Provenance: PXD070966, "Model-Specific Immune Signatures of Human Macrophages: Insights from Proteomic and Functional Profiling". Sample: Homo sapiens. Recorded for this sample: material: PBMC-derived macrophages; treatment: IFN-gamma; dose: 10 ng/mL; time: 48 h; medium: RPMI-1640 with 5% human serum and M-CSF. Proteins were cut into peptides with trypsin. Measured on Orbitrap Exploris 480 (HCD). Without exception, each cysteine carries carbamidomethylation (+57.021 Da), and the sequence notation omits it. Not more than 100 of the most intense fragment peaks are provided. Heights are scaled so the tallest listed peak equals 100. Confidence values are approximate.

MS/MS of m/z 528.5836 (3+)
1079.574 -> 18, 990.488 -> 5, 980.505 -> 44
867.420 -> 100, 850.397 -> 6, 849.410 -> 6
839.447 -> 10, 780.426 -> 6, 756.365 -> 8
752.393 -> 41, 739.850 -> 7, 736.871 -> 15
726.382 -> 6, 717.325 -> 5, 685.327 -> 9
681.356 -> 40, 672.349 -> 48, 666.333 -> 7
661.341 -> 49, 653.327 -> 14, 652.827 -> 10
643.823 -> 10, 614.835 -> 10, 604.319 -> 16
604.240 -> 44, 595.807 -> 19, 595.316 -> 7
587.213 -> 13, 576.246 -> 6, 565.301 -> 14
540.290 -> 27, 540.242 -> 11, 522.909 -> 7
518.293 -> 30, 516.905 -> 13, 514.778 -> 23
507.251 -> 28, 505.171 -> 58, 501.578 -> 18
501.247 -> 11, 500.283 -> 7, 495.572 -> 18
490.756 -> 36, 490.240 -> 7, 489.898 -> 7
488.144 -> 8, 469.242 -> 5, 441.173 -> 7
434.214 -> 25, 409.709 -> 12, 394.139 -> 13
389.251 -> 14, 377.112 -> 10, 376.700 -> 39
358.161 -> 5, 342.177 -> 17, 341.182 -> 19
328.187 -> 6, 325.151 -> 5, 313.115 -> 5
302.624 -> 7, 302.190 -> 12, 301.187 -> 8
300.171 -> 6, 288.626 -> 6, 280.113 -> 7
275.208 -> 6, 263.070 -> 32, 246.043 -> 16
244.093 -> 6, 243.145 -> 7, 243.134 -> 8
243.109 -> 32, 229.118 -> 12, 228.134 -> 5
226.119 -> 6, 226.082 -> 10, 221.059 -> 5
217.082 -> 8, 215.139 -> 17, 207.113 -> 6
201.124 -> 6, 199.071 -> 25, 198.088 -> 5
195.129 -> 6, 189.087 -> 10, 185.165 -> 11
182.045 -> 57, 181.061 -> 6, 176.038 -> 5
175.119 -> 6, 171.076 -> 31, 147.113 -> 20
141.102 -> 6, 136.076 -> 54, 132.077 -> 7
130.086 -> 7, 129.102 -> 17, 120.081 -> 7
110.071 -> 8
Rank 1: DM(+15.99)NQVLDAYENKK, 99%
Modifications: oxidation on M2
Formula: C66H106N18O25S
Precursor mass error: -0.5 ppm
Intensity explained: 65%
Backbone bonds with an ion: 12 of 12
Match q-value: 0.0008
Measured neutral mass: 1582.729 Da
Residues the ladder does not order: none
Marked peaks: 129.102 y1-H2O, 130.086 y1-NH3, 136.076 imm. Y, 147.113 y1, 195.129 y3²⁺, 199.071 b2-CH4SO, 201.124 int. LD-CO, 226.082 int. EN-H2O, 228.134 int. QV, 229.118 int. LD, 243.109 int. NQ, 243.145 int. NK, 244.093 int. EN, 263.070 b2, 275.208 y2, 313.115 b3-CH4SO, 328.187 int. VLD, 341.182 y5²⁺, 342.177 int. NQV, 376.700 y6²⁺, 377.112 b3, 389.251 y3, 434.214 y7²⁺, 441.173 b4-CH4SO, 488.144 b4-NH3, 490.240 y12³⁺, 490.756 y8²⁺, 500.283 y4-H2O, 505.171 b4, 507.251 parent-CH4SO³⁺, 518.293 y4, 522.909 parent-NH3³⁺, 540.242 b5-CH4SO, 540.290 y9²⁺, 576.246 a5, 587.213 b5-NH3, 595.316 y10-H2O²⁺, 595.807 y10-NH3²⁺, 604.240 b5, 604.319 y10²⁺, 652.827 y11-NH3²⁺, 653.327 b6-CH4SO, 661.341 y11²⁺, 681.356 y5, 717.325 b6, 752.393 y6, 849.410 y7-H2O, 850.397 y7-NH3, 867.420 y7, 980.505 y8, 1079.574 y9